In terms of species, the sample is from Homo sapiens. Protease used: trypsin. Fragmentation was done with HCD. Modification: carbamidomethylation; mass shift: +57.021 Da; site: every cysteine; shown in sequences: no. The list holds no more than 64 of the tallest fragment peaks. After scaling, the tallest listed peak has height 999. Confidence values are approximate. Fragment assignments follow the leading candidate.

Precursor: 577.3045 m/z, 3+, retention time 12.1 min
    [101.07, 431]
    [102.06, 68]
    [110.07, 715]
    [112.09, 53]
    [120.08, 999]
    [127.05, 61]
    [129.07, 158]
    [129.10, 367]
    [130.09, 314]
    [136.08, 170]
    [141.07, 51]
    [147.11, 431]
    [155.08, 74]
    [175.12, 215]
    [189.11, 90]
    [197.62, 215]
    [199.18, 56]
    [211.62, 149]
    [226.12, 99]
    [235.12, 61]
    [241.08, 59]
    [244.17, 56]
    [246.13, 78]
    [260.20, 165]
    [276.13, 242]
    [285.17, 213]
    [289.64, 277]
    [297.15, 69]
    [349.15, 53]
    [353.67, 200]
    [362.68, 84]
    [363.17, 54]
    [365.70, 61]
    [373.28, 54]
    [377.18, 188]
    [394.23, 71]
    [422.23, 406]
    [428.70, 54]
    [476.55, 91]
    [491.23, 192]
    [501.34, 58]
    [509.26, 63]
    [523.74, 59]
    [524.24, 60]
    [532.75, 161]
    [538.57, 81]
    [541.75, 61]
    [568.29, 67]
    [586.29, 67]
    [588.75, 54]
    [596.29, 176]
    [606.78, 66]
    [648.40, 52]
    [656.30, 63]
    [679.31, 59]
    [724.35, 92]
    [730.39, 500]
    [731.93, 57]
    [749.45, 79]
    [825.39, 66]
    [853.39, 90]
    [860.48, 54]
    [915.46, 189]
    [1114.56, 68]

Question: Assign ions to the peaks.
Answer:
- 101.07: Q immonium
- 102.06: E immonium
- 110.07: H immonium
- 112.09: R-NH3 immonium
- 120.08: F immonium
- 129.10: y1-H2O
- 130.09: y1-NH3
- 147.11: y1
- 211.62: b3++
- 246.13: b4-H2O++
- 260.20: y2
- 276.13: int FQ
- 285.17: b2
- 289.64: b5-H2O++
- 353.67: b6-H2O++
- 362.68: b6++
- 373.28: y3
- 377.18: int QTF
- 394.23: a3
- 422.23: b3
- 491.23: b8++
- 501.34: y4
- 509.26: b4
- 532.75: b9-H2O++
- 541.75: b9++
- 568.29: a5
- 596.29: b5
- 606.78: b10-NH3++
- 648.40: y5
- 679.31: b11++
- 724.35: b6
- 749.45: y6
- 853.39: b7
- 860.48: y7-NH3

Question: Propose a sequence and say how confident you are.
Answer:
- RQHSSQEQTFQLLK, 99%